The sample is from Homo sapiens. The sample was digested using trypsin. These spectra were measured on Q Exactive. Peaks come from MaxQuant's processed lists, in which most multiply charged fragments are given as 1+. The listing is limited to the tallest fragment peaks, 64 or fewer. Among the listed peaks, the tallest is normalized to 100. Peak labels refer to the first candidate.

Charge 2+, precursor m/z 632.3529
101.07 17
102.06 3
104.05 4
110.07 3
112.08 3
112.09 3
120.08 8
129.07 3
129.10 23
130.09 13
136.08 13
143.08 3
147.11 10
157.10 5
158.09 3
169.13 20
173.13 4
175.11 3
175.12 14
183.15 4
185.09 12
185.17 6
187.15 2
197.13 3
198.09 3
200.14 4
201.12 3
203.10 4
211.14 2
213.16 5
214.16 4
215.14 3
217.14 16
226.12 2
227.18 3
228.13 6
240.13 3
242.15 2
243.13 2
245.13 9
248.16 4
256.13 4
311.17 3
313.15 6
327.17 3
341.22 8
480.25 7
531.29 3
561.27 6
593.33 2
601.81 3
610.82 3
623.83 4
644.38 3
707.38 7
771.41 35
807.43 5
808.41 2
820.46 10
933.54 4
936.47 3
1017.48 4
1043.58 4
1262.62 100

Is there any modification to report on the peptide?
None.

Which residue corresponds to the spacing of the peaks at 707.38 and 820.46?
A difference of 113.08 is observed; it matches leucine or isoleucine (L/I), residue mass 113.08.

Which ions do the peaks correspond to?
129.10 is y1-18, 101.07 is immonium Q, 130.09 is y1-17, 185.09 is b2-18, 147.11 is y1, 820.46 is y7, 480.25 is y4, 707.38 is y6, 313.15 is b3-18, 248.16 is y2, 104.05 is immonium M, 933.54 is y8, 203.10 is b2, 1043.58 is y9-18, 175.11 is a2

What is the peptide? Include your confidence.
TTQIINITMTK
Assignment confidence: 99%